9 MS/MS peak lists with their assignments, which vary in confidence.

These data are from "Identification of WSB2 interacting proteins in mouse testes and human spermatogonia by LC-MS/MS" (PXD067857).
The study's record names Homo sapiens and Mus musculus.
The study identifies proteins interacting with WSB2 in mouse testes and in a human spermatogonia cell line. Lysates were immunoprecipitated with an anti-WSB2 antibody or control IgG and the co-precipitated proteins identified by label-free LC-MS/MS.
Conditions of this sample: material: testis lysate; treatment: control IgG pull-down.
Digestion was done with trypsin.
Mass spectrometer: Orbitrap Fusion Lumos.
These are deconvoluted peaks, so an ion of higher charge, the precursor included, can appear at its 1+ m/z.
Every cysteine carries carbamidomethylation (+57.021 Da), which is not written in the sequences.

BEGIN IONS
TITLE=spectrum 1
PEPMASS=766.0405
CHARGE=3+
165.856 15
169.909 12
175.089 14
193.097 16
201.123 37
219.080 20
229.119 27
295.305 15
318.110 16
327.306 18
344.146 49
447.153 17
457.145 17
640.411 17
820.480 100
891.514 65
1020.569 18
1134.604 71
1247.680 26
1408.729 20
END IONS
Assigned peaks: y7 at 820.480; y8 at 891.514; y9 at 1020.569; y10 at 1134.604; y11 at 1247.680; b2 at 229.119; b3 at 344.146; a2 at 201.123; internal-EDMA at 447.153
Best match: VEDMAELTCLNEAS[-18.0106]VLHNLR
Probability: 35%
Neutral mass: 2295.100 Da

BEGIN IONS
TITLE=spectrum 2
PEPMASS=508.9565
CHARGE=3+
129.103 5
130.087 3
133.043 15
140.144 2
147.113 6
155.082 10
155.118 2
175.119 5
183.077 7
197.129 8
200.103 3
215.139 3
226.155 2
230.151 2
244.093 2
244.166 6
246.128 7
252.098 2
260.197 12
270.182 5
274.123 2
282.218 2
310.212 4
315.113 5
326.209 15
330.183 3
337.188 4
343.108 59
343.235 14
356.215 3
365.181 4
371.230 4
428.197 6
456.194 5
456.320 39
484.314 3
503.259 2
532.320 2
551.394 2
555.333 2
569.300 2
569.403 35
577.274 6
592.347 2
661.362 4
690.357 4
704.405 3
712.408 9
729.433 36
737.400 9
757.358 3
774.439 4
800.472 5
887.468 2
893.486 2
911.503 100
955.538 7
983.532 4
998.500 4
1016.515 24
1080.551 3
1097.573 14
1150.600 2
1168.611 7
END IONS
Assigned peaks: y1 at 147.113; y2 at 244.166; b4 at 577.274; b5 at 690.357; b8 at 983.532; b9 at 1097.573; b10 at 1168.611; y1-H2O at 129.103; y1-NH3 at 130.087; y2-H2O at 226.155; y7-H2O at 704.405; b9-NH3 at 1080.551; b10-H2O at 1150.600; a8 at 955.538
Best match: QRYEILT[-18.0106]PNAIPK
Probability: 30%
Neutral mass: 1523.848 Da

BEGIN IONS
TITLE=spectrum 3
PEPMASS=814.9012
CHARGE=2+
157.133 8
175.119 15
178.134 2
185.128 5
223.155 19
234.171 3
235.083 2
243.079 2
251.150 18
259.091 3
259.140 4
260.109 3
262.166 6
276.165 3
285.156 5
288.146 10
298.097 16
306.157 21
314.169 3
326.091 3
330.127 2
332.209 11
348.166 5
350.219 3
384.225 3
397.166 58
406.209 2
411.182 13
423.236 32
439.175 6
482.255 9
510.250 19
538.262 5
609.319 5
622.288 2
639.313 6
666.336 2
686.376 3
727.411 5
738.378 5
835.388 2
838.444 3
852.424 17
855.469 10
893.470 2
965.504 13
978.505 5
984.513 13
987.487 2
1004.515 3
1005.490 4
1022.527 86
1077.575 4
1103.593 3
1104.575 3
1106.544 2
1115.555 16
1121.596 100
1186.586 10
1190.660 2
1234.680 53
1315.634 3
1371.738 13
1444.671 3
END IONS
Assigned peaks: y1 at 175.119; y6 at 727.411; y7 at 855.469; y8 at 984.513; y9 at 1115.555; y10 at 1186.586; y11 at 1315.634; y12 at 1444.671; b2 at 185.128; b3 at 314.169; y7-NH3 at 838.444; a2 at 157.133
Best match: ALEEAMEQKAE[-18.0106]LER
Probability: 20%
Close rivals: ALEEAMEQKAELE[-18.0106]R, probability 20%
Neutral mass: 1627.788 Da

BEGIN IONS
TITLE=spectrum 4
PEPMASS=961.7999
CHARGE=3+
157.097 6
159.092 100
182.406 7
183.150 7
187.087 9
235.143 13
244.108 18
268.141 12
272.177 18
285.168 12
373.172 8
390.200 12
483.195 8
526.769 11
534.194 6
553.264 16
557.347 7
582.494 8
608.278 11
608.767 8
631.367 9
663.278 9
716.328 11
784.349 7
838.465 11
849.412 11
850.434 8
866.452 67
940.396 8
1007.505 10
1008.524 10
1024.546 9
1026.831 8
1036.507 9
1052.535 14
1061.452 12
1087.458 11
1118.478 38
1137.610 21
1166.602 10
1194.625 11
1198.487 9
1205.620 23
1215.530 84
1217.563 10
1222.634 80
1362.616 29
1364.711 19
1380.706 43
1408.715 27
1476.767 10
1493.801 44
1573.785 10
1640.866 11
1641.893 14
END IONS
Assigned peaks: y3 at 390.200; y4 at 553.264; b2 at 285.168; b8 at 866.452; b9 at 1052.535; b9++ at 526.769; b11 at 1222.634; y3-NH3 at 373.172; b2-NH3 at 268.141; b11-NH3 at 1205.620; Imm-W at 159.092
Best match: QRPGQGLEWIGYINPGN[+0.9840]GYINYNEK with an M+2 precursor
Probability: 55%
Close rivals: QRPGQGLEWIGYIN[+0.9840]PGNGYINYNEK with an M+2 precursor, probability 15%; QRPGQGLEWIGYINPGNGYIN[+0.9840]YNEK with an M+2 precursor, probability 15%
Neutral mass: 2882.378 Da (M+2 peak)

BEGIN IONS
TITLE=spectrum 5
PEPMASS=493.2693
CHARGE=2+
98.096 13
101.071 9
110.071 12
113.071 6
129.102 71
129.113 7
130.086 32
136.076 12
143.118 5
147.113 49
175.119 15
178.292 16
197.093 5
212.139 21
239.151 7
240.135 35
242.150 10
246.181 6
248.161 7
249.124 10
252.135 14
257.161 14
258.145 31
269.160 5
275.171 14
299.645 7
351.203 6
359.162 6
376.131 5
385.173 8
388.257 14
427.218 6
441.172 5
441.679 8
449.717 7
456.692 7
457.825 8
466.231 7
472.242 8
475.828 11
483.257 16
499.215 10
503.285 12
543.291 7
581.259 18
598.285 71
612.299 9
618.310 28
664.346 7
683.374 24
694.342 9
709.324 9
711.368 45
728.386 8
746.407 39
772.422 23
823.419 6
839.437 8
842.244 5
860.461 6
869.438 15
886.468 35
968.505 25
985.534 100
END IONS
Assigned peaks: y1 at 147.113; y2 at 275.171; y3 at 388.257; y4 at 503.285; y5 at 618.310; y6 at 746.407; b2 at 240.135; b4 at 483.257; b5 at 598.285; b5++ at 299.645; b6 at 711.368; b7 at 839.437; y1-H2O at 129.102; y1-NH3 at 130.086; y2-H2O at 257.161; y2-NH3 at 258.145; y6-H2O at 728.386; b3-NH3 at 351.203; b4-NH3 at 466.231; b5-NH3 at 581.259; b6-NH3 at 694.342; a1 at 98.096; a2 at 212.139; a6 at 683.374; p at 985.534; internal-IQ at 242.150; internal-KDDI at 472.242; Imm-Q at 101.071
Best match: [+26.0157]-VNKDDIQK
Probability: 35%
Neutral mass: 984.524 Da

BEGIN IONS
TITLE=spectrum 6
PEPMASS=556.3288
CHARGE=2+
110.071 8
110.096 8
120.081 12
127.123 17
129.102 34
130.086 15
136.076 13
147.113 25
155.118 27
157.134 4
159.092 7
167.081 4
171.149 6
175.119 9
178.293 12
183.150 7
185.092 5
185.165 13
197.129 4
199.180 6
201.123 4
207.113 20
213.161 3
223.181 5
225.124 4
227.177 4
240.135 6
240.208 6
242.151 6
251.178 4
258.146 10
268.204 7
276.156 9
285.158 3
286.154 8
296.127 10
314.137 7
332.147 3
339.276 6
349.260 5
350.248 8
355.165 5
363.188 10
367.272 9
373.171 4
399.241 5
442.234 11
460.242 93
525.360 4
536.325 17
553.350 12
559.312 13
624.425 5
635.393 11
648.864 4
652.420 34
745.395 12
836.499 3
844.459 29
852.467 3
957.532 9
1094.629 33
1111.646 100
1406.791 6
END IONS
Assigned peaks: y1 at 147.113; y2 at 276.156; y3 at 363.188; y4 at 460.242; y5 at 559.312; y6 at 745.395; y7 at 844.459; y8 at 957.532; b1 at 155.118; b2 at 268.204; b3 at 367.272; b4 at 553.350; b5 at 652.420; b7 at 836.499; y1-H2O at 129.102; y1-NH3 at 130.086; y2-H2O at 258.146; y4-H2O at 442.234; b2-NH3 at 251.178; b3-H2O at 349.260; b3-NH3 at 350.248; b4-NH3 at 536.325; b5-NH3 at 635.393; a1 at 127.123; a2 at 240.208; a3 at 339.276; a4 at 525.360; a5 at 624.425; internal-PS-H2O at 167.081; internal-PS at 185.092; internal-LV-CO at 185.165; internal-VP at 197.129; internal-LV at 213.161; internal-VW at 286.154; internal-PSE-H2O at 296.127; internal-PSE at 314.137; internal-LVW at 399.241; Imm-W at 159.092
Best match: [+26.0157]-KLVWVPSEK
Probability: 90%
Share of listed intensity explained: 63%
Neutral mass: 1110.643 Da

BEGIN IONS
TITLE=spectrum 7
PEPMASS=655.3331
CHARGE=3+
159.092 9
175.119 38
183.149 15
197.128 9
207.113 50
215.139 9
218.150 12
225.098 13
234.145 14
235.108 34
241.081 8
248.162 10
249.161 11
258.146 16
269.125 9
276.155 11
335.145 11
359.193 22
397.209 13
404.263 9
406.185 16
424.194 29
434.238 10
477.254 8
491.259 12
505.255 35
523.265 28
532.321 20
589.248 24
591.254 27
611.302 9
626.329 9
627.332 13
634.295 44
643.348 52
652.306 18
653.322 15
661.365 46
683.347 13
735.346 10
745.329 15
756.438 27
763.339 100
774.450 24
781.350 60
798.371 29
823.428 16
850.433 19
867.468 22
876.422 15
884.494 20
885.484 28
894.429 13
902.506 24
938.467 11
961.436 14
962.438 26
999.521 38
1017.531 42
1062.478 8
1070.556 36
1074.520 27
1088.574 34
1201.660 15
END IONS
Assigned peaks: y1 at 175.119; y3 at 404.263; y4 at 532.321; y5 at 661.365; y6 at 774.450; y7 at 902.506; y8 at 1017.531; y9 at 1088.574; y10 at 1201.660; b2 at 225.098; b4 at 424.194; b5 at 523.265; b6 at 652.306; b7 at 763.339; b8 at 876.422; b10 at 1062.478; y4-NH3++ at 258.146; y5-H2O at 643.348; y6-H2O at 756.438; y7-H2O at 884.494; y7-NH3 at 885.484; y8-H2O at 999.521; y9-H2O at 1070.556; b3-H2O at 335.145; b4-H2O at 406.185; b5-H2O at 505.255; b6-H2O at 634.295; b7-H2O at 745.329; a7 at 735.346; internal-EE[-18.0106] at 241.081
Best match: HSQAVEE[-18.0106]LADQLEQTKR
Probability: 40%
Close rivals: HSQAVEELAD[-18.0106]QLEQTKR, probability 25%; HSQAVE[-18.0106]ELADQLEQTKR, probability 10%; HSQAVEELADQLE[-18.0106]QTKR, probability 10%
Neutral mass: 1962.977 Da

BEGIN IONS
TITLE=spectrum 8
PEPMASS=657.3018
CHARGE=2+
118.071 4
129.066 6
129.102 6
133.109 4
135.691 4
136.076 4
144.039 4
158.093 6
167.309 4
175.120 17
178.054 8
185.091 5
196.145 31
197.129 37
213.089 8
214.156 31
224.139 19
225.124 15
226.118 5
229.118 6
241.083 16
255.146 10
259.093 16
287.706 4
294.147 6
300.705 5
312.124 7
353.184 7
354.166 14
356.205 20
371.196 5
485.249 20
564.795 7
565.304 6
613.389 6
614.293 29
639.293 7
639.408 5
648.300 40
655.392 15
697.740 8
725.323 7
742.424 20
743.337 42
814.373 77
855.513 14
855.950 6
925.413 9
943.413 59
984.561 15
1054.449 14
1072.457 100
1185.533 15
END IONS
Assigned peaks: y1 at 175.120; y4 at 485.249; y5 at 614.293; y6 at 743.337; y7 at 814.373; y8 at 943.413; y9 at 1072.457; y10 at 1185.533; b3 at 371.196; y1-NH3 at 158.093; y3-H2O at 356.205; y6-H2O at 725.323; y8-H2O at 925.413; y9-H2O at 1054.449; b2-H2O at 224.139; b2-NH3 at 225.124; b3-H2O at 353.184; b3-NH3 at 354.166; a2 at 214.156; p-H2O++ at 648.300; internal-EE[-18.0106]-CO at 213.089; internal-EE[-18.0106] at 241.083; internal-EE at 259.093
Best match: QLEEAEEE[-18.0106]AQR
Probability: 35%
Neutral mass: 1312.589 Da

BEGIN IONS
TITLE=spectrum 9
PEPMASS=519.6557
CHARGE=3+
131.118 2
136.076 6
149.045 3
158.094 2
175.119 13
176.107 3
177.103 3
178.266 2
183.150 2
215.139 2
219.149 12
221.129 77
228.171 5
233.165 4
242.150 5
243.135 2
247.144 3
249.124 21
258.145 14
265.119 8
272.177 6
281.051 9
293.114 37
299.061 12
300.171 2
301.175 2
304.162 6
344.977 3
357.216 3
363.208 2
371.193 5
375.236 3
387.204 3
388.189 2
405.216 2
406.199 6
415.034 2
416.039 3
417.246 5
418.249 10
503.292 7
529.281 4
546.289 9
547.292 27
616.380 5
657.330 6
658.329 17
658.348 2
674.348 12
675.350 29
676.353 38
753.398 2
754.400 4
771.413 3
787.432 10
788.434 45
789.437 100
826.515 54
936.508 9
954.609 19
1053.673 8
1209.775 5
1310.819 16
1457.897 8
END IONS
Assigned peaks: y1 at 175.119; y3 at 375.236; y4 at 503.292; y5 at 616.380; y7 at 826.515; y8 at 954.609; y9 at 1053.673; y10 at 1209.775; y11 at 1310.819; y12 at 1457.897; b2 at 247.144; y1-NH3 at 158.094; b6-H2O++ at 357.216; a2 at 219.149; internal-FTK[+27.9949]-H2O at 387.204; internal-FTK[+27.9949] at 405.216
Best match: VFTK[+27.9949]VKPLLQVTR
Probability: 85%
Share of listed intensity explained: 22%
Neutral mass: 1555.945 Da